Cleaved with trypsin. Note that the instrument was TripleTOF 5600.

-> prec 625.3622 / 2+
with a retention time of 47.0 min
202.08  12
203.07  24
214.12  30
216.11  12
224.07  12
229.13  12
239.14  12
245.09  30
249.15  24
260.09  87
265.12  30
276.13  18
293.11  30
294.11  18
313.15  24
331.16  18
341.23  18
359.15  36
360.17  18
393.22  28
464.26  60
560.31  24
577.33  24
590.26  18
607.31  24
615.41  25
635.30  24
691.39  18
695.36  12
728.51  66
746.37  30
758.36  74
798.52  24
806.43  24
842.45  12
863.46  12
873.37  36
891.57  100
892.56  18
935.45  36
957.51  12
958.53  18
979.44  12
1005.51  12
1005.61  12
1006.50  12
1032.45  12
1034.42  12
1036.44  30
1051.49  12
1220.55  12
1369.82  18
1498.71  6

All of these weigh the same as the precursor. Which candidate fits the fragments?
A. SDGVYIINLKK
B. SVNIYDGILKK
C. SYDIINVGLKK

A

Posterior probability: 99%
Fragment assignments: 615.41 y5 | 728.51 y6 +I | 891.57 y7 +Y | 203.07 b2 +SD | 260.09 b3 +G | 359.15 b4 +V | 635.30 b6 +YI | 957.51 b9-H2O | 607.31 a6